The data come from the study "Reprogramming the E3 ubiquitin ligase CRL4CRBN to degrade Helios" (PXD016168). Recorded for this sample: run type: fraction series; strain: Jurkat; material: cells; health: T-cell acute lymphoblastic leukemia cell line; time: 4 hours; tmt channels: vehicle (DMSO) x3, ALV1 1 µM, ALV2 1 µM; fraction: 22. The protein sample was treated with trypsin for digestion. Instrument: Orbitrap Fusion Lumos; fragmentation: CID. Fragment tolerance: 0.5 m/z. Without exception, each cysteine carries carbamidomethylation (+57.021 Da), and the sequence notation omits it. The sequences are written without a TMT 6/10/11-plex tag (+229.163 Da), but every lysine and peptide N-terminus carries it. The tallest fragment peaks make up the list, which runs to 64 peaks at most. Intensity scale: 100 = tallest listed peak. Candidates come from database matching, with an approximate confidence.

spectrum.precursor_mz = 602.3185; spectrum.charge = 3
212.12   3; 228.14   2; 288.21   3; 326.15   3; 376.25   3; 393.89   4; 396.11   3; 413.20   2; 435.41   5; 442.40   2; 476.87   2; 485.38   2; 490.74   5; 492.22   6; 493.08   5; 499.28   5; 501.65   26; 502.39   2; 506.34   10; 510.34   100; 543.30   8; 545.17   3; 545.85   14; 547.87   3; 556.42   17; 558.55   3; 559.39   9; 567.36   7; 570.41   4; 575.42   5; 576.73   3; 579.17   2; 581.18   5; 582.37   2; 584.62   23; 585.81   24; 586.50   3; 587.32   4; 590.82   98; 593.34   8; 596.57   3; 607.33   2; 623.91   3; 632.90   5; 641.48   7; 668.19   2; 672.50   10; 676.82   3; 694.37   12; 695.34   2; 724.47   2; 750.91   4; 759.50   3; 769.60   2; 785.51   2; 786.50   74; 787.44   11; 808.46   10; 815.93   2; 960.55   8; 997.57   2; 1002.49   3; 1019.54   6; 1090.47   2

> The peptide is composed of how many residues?
The peptide has 14 residues.

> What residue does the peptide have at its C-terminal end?
Arginine, i.e. R.

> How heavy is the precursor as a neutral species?
From (m/z − 1.00728) × 3 we get 1803.934 Da.

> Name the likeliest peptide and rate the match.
{"SLELNPNNSTAM(ox)LR": 0.99}

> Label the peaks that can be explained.
288.21  y2
435.41  y3
501.65  y9-H2O²⁺ or y9-NH3²⁺
506.34  y4
510.34  y9²⁺
556.42  b8²⁺
559.39  b3
567.36  y10²⁺
590.82  b9-H2O²⁺
607.33  y5
623.91  y11²⁺
672.50  b4
694.37  y6
695.34  y6 M+1
759.50  b12²⁺
786.50  b5
787.44  b5 M+1
808.46  y7
815.93  b13²⁺
997.57  b7
1002.49  y9-NH3
1019.54  y9

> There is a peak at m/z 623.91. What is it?
The annotation at m/z 623.91 is y11²⁺, which stands for the last 11 residues (LNPNNSTAMLR), charge 2+.

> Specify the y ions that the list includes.
y2, y3, y4, y5, y6, y7, y9, y10 and y11.